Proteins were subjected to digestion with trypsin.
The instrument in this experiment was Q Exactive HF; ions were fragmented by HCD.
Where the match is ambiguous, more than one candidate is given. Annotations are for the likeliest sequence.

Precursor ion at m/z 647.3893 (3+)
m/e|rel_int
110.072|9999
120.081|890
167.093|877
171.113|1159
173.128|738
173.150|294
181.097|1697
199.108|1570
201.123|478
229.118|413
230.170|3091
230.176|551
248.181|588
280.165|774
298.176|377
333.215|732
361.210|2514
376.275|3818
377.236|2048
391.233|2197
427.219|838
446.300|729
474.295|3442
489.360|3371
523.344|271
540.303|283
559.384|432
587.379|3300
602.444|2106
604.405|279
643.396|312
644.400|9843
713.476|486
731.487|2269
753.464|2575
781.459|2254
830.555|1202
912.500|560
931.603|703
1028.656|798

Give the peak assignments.
mz,ion
110.072,imm. H
171.113,int LG
173.128,int TV-CO
181.097,int PT-H2O
199.108,int PT
201.123,int TV
229.118,int VE
230.170,cleaved tag
280.165,int PTV-H2O
298.176,int PTV
333.215,a1
361.210,b1
376.275,y1
391.233,b5^2+
427.219,int PTVE
446.300,a2
474.295,b2
489.360,y2
540.303,int PTVEL
559.384,a3
587.379,b3
602.444,y3
644.400,b4
713.476,y4-H2O
731.487,y4
753.464,a5
781.459,b5
830.555,y5
912.500,b6
931.603,y6
1028.656,y7

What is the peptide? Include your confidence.
[TMT6plex]-MLLGHMPTVELLK[TMT6plex], almost certain, 99%

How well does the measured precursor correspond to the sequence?
With a calculated m/z of 647.3874, the error comes to +2.9 ppm.

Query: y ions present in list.
y1, y2, y3, y4, y5, y6 and y7.

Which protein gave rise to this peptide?
PCI domain-containing protein 2 (PCID2, Q5JVF3), residues 260 to 272.

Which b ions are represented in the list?
b1, b2, b3, b4, b5 and b6.